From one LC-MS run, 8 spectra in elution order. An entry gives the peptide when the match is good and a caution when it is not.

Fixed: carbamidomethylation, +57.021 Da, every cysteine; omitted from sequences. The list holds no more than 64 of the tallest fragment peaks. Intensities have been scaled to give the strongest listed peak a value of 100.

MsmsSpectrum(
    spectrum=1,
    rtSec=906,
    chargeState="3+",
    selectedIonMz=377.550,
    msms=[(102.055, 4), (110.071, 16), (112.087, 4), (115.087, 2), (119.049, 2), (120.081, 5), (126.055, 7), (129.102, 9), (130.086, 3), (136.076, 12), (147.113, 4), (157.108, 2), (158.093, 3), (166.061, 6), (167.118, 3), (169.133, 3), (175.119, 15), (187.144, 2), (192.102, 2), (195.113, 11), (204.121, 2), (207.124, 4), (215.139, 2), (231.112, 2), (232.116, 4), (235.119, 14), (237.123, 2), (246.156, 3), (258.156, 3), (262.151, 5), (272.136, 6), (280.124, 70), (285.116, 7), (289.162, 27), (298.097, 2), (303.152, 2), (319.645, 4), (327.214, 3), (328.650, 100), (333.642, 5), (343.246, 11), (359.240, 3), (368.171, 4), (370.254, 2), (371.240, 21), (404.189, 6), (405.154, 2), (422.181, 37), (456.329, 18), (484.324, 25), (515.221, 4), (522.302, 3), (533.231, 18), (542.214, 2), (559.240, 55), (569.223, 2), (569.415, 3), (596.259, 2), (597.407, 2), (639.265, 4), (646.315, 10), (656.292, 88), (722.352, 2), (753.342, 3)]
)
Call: RTIIIEDNR selected as M+1
How sure: 99%
Formula: C47H84N16O16
From protein: Mitochondrial import inner membrane translocase subunit Tim21 (TIMM21, Q9BVV7)
Residues: 236-244
Residues the ladder does not order: R1-T2
Assigned peaks: y1 = 175.119, y2 = 289.162, y3 = 404.189, y4 = 533.231, y5 = 646.315, b2 = 258.156, b3 = 371.240, b4 = 484.324, b5 = 597.407, y1-H2O = 157.108, y1-NH3 = 158.093, y2-NH3 = 272.136, y4-H2O = 515.221, a3 = 343.246, a4 = 456.329, a5 = 569.415, E immonium = 102.055, R-NH3 immonium = 112.087

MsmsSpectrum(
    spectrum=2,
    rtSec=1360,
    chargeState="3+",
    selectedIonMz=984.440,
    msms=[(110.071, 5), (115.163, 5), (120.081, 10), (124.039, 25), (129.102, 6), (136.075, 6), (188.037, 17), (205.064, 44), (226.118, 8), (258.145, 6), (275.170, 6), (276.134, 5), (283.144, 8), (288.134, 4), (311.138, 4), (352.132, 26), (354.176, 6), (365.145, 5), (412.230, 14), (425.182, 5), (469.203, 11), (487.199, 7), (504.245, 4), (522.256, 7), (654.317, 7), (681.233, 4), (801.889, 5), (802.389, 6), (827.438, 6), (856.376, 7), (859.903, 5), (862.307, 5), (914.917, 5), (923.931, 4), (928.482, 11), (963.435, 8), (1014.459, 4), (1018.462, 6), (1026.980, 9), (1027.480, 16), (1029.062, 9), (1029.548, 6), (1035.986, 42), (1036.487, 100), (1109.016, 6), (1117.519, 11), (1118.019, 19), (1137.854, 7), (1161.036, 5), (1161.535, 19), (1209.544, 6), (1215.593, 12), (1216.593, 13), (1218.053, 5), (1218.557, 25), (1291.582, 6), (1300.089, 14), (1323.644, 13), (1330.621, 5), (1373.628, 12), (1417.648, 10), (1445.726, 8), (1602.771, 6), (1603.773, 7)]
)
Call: GM(ox)FYNSYPQQDGKSDGTETSTNLHQK selected as M+2
How sure: 75%
Not ruled out: GM(ox)FYN(deam)SYPQQDGKSDGTETSTNLHQK selected as M+1 (confidence 20%)
From protein: Prolyl endopeptidase (PREP, P48147)
Residues: 184-209
Assigned peaks (first sequence): y2 = 275.170, y3 = 412.230, y7 = 827.438, y8 = 928.482, y11 = 1215.593, y12 = 1330.621, y13 = 1417.648, y15 = 1602.771, y15++ = 801.889, y19++ = 1035.986, y20++ = 1117.519, y21++ = 1161.036, y22++ = 1218.053, b2 = 205.064, b3 = 352.132, y1-H2O = 129.102, y2-NH3 = 258.145, y17-NH3++ = 914.917, y19-H2O++ = 1026.980, y19-NH3++ = 1027.480, y22-NH3++ = 1209.544, b3-CH4SO = 288.134, b7-NH3 = 862.307, internal PQQ = 354.176, internal YNS = 365.145, internal FYN = 425.182, internal PQQD = 469.203, internal PQQDGK = 654.317, H immonium = 110.071, F immonium = 120.081, Y immonium = 136.075, y15++ isotope = 802.389, y19++ isotope = 1036.487, y20++ isotope = 1118.019, y21++ isotope = 1161.535, y11 isotope = 1216.593, y22++ isotope = 1218.557, y15 isotope = 1603.773

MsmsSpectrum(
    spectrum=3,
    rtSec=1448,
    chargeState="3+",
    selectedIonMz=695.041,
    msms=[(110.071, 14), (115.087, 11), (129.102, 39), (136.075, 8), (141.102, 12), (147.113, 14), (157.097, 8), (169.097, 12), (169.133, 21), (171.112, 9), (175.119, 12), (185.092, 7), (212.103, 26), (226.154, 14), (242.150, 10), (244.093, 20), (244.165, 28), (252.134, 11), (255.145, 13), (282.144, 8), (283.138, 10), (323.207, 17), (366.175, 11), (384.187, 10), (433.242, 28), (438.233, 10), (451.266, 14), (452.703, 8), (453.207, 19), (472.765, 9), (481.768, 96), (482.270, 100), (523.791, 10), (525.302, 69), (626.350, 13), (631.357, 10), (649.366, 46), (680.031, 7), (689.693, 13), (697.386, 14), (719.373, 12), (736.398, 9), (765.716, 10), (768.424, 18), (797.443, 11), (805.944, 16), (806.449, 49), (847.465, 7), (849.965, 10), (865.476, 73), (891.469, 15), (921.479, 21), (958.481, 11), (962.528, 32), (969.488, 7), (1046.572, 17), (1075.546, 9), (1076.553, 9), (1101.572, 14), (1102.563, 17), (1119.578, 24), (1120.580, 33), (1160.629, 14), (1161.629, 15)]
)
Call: GGPATSPPKGAPTPPAATPPSPK selected as M+2
How sure: 98%
Formula: C93H149N25O29
From protein: Nascent polypeptide-associated complex subunit alpha, muscle-specific form (NACA, E9PAV3)
Residues: 1299-1321
Residues the ladder does not order: G1-P3, P7-A11, P12-T13, P19-S21
Assigned peaks: y1 = 147.113, y2 = 244.165, y5 = 525.302, y6 = 626.350, y7 = 697.386, y8 = 768.424, y9 = 865.476, y9++ = 433.242, y10 = 962.528, y10++ = 481.768, y12 = 1160.629, y17++ = 805.944, b3 = 212.103, b4 = 283.138, b5 = 384.187, b11 = 921.479, b13 = 1119.578, y1-H2O = 129.102, y2-H2O = 226.154, y3-H2O++ = 157.097, y9-H2O = 847.465, y10-H2O++ = 472.765, y19-NH3++ = 891.469, b5-H2O = 366.175, b6-H2O = 453.207, b13-H2O = 1101.572, b17-H2O++ = 719.373, a4 = 255.145, internal PA-CO = 141.102, internal PA = 169.097, internal SP = 185.092, internal SPP = 282.144, internal PPK = 323.207, internal PPAAT = 438.233, internal PPKGA = 451.266, y10++ isotope = 482.270, y17++ isotope = 806.449, b13 isotope = 1120.580, y12 isotope = 1161.629

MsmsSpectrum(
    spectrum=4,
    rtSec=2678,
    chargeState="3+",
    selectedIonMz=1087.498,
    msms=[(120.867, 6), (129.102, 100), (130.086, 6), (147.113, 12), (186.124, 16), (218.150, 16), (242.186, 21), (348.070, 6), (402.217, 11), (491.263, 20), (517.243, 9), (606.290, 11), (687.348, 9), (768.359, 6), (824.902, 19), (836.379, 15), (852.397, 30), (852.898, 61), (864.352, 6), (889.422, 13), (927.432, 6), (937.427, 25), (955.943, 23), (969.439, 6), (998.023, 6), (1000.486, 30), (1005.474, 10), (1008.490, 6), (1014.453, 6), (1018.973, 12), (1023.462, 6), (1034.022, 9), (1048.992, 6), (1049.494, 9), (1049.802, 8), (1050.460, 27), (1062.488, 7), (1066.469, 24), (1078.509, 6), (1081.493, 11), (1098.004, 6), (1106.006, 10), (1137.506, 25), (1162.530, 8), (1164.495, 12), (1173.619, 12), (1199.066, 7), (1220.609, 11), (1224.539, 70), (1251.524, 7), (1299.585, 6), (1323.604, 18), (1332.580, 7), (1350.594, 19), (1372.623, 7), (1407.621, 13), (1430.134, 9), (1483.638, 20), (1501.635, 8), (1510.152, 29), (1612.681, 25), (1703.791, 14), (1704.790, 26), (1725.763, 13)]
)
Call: LKCDEW(diox)SVNSVGKIECVSAETTEDCIAK
How sure: 90%
Formula: C134H218N36O52S3
From protein: Serotransferrin (TF, P02787)
Residues: 372-399
Residues the ladder does not order: E5-W6, S7-V8, T22-E23, C25-I26
Assigned peaks: y1 = 147.113, y2 = 218.150, y4 = 491.263, y5 = 606.290, y7 = 836.379, y8 = 937.427, y9 = 1066.469, y10 = 1137.506, y11 = 1224.539, y12 = 1323.604, y13 = 1483.638, y14 = 1612.681, y15 = 1725.763, y16++ = 927.432, y17++ = 955.943, y18++ = 1005.474, y19++ = 1048.992, y20++ = 1106.006, y22++ = 1199.066, y24++ = 1372.623, y25++ = 1430.134, y26++ = 1510.152, y27+++ = 1049.802, b2 = 242.186, b3 = 402.217, b4 = 517.243, b6 = 864.352, b8 = 1050.460, b9 = 1164.495, b10 = 1251.524, b11 = 1350.594, b12 = 1407.621, b13++ = 768.359, b14++ = 824.902, b15++ = 889.422, b16++ = 969.439, b17++ = 1018.973, b18++ = 1062.488, b19++ = 1098.004, b20++ = 1162.530, y1-H2O = 129.102, y1-NH3 = 130.086, y23-NH3++ = 1299.585, y26-NH3++ = 1501.635, b11-H2O = 1332.580, prec-H2O+++ = 1081.493, internal GK = 186.124, y19++ isotope = 1049.494

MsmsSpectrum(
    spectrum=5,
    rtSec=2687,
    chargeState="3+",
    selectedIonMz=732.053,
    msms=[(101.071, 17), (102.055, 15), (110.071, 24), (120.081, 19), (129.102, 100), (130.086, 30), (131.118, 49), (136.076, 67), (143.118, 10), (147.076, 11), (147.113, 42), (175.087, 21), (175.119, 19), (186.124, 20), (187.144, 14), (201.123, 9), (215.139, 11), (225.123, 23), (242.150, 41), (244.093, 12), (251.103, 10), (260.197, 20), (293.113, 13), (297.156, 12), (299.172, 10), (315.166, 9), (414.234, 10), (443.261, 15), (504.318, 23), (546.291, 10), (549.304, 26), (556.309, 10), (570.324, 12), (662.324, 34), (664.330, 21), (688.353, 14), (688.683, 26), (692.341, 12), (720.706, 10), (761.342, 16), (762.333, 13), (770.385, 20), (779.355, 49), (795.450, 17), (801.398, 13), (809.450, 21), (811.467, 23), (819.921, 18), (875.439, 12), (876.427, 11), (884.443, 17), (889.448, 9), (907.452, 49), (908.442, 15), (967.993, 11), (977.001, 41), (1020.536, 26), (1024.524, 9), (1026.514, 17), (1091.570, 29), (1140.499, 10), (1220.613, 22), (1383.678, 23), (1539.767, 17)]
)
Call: LQGKEVGVYEALKDDSW(ox)LK
How sure: 75%
Assigned peaks: y1 = 147.113, y2 = 260.197, y4 = 549.304, y5 = 664.330, y6 = 779.355, y7 = 907.452, y8 = 1020.536, y9 = 1091.570, y9++ = 546.291, y10 = 1220.613, y11 = 1383.678, y11++ = 692.341, y13 = 1539.767, y13++ = 770.385, y14++ = 819.921, y15++ = 884.443, y17++ = 977.001, b2 = 242.150, b3 = 299.172, b5 = 556.309, b8 = 811.467, b18++ = 1024.524, y1-H2O = 129.102, y1-NH3 = 130.086, y6-H2O = 761.342, y6-NH3 = 762.333, y7-H2O = 889.448, y15-H2O++ = 875.439, b2-NH3 = 225.123, internal GK = 186.124, internal YE = 293.113, internal GKE-H2O = 297.156, internal GKE = 315.166, internal GKEV = 414.234, Q immonium = 101.071, E immonium = 102.055, Y immonium = 136.076

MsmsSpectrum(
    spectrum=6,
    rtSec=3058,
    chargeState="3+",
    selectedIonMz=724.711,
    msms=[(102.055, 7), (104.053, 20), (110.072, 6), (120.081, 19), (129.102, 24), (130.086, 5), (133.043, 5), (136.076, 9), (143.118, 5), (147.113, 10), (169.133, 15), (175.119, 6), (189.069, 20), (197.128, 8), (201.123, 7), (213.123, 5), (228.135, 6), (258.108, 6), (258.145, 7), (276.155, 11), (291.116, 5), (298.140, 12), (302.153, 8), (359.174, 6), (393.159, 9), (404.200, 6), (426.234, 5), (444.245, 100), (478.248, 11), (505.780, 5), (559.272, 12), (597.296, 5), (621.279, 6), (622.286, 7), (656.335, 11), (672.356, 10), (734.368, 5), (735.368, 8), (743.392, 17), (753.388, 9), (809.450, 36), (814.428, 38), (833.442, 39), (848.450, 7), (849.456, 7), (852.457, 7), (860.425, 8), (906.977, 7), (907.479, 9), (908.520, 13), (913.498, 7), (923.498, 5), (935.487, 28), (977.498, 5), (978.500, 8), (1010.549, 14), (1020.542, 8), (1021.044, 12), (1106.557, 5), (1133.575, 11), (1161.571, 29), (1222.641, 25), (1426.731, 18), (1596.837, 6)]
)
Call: MGIGFPSRVSEPVAALDPAEK selected as M+1
How sure: 99%
Formula: C96H155N25O30S
From protein: Myomesin-1 (MYOM1, P52179)
Residues: 590-610
Residues the ladder does not order: P6-E11, P18-A19
Assigned peaks: y1 = 147.113, y2 = 276.155, y4 = 444.245, y5 = 559.272, y6 = 672.356, y7 = 743.392, y8 = 814.428, y9 = 913.498, y10 = 1010.549, y10++ = 505.780, y16++ = 833.442, y17++ = 906.977, y18++ = 935.487, y20++ = 1020.542, b2 = 189.069, b3 = 302.153, b4 = 359.174, b11 = 1161.571, y1-H2O = 129.102, y1-NH3 = 130.086, y2-H2O = 258.145, y4-H2O = 426.234, a11 = 1133.575, internal PV-CO = 169.133, internal PV = 197.128, internal GIG = 228.135, internal PAE = 298.140, internal PSRVSE = 656.335, E immonium = 102.055, M immonium = 104.053, F immonium = 120.081, y17++ isotope = 907.479, y20++ isotope = 1021.044

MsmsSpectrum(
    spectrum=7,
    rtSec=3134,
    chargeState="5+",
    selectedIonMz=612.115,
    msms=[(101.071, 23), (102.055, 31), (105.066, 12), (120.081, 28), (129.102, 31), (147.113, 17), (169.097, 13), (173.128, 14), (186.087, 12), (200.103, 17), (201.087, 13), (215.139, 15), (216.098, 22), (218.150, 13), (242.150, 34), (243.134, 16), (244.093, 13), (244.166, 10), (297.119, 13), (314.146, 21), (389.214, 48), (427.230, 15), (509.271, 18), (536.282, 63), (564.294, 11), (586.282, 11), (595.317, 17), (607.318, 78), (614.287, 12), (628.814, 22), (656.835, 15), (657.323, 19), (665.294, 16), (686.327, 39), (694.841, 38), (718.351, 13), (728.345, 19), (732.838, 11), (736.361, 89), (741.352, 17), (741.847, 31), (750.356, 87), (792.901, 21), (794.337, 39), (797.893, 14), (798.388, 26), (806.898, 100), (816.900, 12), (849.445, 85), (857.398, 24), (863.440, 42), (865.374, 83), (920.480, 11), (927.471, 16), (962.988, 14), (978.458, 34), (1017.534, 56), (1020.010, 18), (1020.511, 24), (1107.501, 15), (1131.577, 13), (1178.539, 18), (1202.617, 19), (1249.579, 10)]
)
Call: KDNANANKGTLEDQIIQANPALEAFGNAK selected as M+1
How sure: 99%
Formula: C130H211N39O46
From protein: Myosin-6 (MYH6, P13533)
Residues: 207-235
Residues the ladder does not order: K1-A6, N7-L11, G26-N27
Assigned peaks: y1 = 147.113, y2 = 218.150, y4 = 389.214, y5 = 536.282, y6 = 607.318, y7 = 736.361, y8 = 849.445, y9 = 920.480, y10 = 1017.534, y10++ = 509.271, y11 = 1131.577, y12 = 1202.617, b6 = 614.287, b11++ = 564.294, b12++ = 628.814, b13++ = 686.327, b14++ = 750.356, b15++ = 806.898, b16++ = 863.440, b17++ = 927.471, b18++ = 962.988, b19++ = 1020.010, y1-H2O = 129.102, y7-H2O = 718.351, y13-H2O++ = 656.835, y13-NH3++ = 657.323, b14-H2O++ = 741.352, b14-NH3++ = 741.847, b15-H2O++ = 797.893, b15-NH3++ = 798.388, internal PA = 169.097, internal NA = 186.087, internal QA = 200.103, internal EA = 201.087, internal TL = 215.139, internal DQ-CO = 216.098, internal QI = 242.150, internal LE = 243.134, internal DQ = 244.093, internal QAN = 314.146, internal IQAN = 427.230, Q immonium = 101.071, E immonium = 102.055, F immonium = 120.081, b19++ isotope = 1020.511

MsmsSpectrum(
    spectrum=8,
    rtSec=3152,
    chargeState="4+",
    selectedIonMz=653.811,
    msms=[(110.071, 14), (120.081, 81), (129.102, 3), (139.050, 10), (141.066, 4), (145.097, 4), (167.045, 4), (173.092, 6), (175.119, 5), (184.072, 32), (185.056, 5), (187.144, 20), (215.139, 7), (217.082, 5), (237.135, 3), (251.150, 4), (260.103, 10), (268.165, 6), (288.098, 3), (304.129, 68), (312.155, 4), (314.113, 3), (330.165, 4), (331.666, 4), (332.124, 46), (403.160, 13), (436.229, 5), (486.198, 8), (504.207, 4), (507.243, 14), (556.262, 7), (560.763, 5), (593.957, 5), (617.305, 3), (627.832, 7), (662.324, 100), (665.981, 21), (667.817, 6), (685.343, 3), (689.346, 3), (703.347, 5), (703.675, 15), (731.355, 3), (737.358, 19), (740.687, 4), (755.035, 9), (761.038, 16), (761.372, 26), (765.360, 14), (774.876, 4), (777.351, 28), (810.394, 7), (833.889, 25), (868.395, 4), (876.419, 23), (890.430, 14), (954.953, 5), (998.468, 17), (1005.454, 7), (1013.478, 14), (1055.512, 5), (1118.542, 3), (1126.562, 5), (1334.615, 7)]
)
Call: GTFSQ(-nh3)LSELHCDKLHVDPENFR
How sure: 85%
Formula: C114H170N32O37S
From protein: Hemoglobin subunit delta (HBD, P02042)
Residues: 84-105
Residues the ladder does not order: G1-S4, P18-E19, N20-F21
Assigned peaks: y1 = 175.119, y3 = 436.229, y5 = 662.324, y5++ = 331.666, y6 = 777.351, y7 = 876.419, y8 = 1013.478, y8++ = 507.243, y9 = 1126.562, y10++ = 627.832, y11++ = 685.343, y12++ = 765.360, y13++ = 833.889, y13+++ = 556.262, y14++ = 890.430, y14+++ = 593.957, y15++ = 954.953, y16++ = 998.468, y16+++ = 665.981, y17+++ = 703.675, y18+++ = 740.687, b5 = 504.207, b2-H2O = 141.066, b5-H2O = 486.198, internal SE = 217.082, internal HV = 237.135, internal LH = 251.150, internal SQ(-nh3)L = 312.155, internal LSE = 330.165, H immonium = 110.071, F immonium = 120.081

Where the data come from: Species of origin: Homo sapiens. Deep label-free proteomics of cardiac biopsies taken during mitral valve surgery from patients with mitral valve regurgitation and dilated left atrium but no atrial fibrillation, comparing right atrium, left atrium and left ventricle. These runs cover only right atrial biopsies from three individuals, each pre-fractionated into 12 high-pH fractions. Recorded for this sample: material: right atrium biopsy; clinical group: mitral valve regurgitation; fraction: 9. Proteolysis was carried out with trypsin. Mass spectrometer Q Exactive, fragmentation HCD.